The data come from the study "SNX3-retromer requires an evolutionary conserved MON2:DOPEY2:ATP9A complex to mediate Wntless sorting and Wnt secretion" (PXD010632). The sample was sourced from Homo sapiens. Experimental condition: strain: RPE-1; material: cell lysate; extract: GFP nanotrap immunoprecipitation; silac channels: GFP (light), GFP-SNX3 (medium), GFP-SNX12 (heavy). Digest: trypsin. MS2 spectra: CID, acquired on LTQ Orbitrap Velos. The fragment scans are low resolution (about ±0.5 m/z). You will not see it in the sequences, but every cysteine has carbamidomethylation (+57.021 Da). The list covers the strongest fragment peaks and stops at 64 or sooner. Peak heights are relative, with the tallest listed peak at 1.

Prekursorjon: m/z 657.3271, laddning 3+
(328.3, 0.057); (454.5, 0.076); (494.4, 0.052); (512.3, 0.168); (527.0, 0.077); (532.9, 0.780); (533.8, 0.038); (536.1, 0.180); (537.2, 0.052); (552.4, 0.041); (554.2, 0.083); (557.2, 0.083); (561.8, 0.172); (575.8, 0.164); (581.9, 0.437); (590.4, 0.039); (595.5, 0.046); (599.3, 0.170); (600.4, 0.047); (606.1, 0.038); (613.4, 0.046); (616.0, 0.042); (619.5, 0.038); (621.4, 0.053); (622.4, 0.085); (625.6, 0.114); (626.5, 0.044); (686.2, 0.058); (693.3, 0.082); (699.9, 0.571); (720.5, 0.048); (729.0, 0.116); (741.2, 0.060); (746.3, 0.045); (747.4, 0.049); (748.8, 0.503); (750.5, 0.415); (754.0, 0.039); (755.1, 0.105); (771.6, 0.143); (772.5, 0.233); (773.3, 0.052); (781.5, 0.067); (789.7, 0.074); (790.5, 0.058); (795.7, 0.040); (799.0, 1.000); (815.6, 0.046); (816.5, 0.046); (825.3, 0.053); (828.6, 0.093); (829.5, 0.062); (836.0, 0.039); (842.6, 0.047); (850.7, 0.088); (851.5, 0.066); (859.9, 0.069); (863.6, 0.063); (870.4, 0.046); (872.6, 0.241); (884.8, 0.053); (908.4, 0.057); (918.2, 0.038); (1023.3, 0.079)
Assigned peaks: 557.2 [y4], 693.3 [y5 +K(+8)], 908.4 [y7 +SQ], 1023.3 [y8 +D], 512.3 [y8^2+], 561.8 [y9^2+ +V], 699.9 [y11^2+ +IY], 750.5 [y12^2+ +T], 799.0 [y13^2+ +P], 532.9 [y13^3+], 872.6 [y14^2+ +F], 581.9 [y14^3+], 554.2 [b5-H2O]
Sequences that fit:
1. EPFPTIYVDSQK(+8)ENER(+10) - 99%
Modifications: a heavy SILAC label on K12 and a heavy SILAC label on R16; Monoisotopic mass: 1968.9548 Da; Error: +2.4 ppm; Share of listed intensity explained: 51%; Bonds covered: 9 of 15; From protein: Asparagine--tRNA ligase, cytoplasmic (NARS1, O43776); Order taken from the database: E1-P2, I6-Y7, S10-Q11, E13-R16